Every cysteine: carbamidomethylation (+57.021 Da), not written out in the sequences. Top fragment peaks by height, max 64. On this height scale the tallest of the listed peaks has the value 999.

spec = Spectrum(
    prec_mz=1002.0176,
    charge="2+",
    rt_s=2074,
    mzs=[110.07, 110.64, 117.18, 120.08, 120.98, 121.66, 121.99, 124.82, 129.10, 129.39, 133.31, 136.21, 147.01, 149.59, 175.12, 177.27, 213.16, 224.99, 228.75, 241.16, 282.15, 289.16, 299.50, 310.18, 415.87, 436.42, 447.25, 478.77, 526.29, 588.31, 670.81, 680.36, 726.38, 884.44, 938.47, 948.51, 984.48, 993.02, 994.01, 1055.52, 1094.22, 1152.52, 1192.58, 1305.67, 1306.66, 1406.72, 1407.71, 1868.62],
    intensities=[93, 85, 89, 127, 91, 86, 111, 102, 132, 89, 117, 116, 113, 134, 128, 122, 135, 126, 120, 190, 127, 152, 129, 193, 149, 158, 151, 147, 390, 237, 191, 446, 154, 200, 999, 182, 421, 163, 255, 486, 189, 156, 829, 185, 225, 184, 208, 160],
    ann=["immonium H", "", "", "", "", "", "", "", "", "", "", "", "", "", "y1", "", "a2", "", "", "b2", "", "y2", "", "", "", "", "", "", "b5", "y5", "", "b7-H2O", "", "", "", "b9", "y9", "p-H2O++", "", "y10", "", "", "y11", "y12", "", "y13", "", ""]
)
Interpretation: [Delta:H(2)C(2)]-LTLDGATIHATSAHGLENR
How sure: highly likely, 85%
Close rivals: none
Precursor mass error: -1.3 ppm | Explained intensity: 43% | Bond coverage: 10 of 18 | Neutral mass: 2002.021 Da

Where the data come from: Biological source: Prevotella intermedia ATCC 25611 = DSM 20706. Recorded for this sample: strain: ATCC 25611. Digestion enzyme: trypsin. These spectra were measured on Orbitrap Fusion Lumos.